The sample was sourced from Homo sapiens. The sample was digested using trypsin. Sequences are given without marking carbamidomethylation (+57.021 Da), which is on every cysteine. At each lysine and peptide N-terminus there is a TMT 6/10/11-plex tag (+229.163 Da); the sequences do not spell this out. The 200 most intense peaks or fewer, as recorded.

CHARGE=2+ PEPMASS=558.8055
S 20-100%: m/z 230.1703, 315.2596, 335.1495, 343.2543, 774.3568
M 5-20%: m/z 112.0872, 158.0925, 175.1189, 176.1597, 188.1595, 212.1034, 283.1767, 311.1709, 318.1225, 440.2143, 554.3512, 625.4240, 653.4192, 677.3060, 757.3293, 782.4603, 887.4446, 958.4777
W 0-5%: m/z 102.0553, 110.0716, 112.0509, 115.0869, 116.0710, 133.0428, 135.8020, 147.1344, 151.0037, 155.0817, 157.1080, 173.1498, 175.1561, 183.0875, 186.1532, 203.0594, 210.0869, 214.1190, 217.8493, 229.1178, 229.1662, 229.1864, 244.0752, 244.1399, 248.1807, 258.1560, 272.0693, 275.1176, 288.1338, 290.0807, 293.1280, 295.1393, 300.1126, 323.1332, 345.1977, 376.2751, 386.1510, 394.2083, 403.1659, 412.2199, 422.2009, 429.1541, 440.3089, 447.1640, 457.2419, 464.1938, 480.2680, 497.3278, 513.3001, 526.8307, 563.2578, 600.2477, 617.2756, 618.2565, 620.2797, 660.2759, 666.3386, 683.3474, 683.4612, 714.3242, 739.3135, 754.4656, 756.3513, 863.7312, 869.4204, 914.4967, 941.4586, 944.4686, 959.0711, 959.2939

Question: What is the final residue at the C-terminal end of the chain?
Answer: R, that is, arginine.

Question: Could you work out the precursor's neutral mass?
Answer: From (m/z − 1.00728) × 2 we get 1115.596 Da.

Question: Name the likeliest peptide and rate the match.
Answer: LPGGVECR - 99%

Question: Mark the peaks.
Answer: 102.0553 imm. E, 112.0872 imm. R-NH3, 133.0428 imm. C(cam), 155.0817 int PG, 157.1080 y1-H2O, 158.0925 y1-NH3, 175.1189 y1, 212.1034 int PGG, 214.1190 int GGV, 229.1178 int VE, 230.1703 tag ion, 272.0693 int EC-H2O, 290.0807 int EC, 311.1709 int PGGV, 315.2596 a1, 318.1225 y2-NH3, 335.1495 y2, 343.2543 b1, 440.2143 int PGGVE, 440.3089 b2, 447.1640 y3-NH3, 464.1938 y3, 497.3278 b3, 554.3512 b4, 563.2578 y4, 600.2477 int PGGVEC, 620.2797 y5, 625.4240 a5, 653.4192 b5, 660.2759 y6-NH3, 677.3060 y6, 754.4656 a6, 756.3513 y7-H2O, 757.3293 y7-NH3, 774.3568 y7, 782.4603 b6

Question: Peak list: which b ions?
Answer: b1, b2, b3, b4, b5 and b6.

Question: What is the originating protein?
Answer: Epithelial discoidin domain-containing receptor 1 (DDR1, Q08345), residues 297 to 304.

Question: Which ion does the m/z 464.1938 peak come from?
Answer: m/z 464.1938 corresponds to y3, i.e. the last 3 residues (ECR), charge 1+.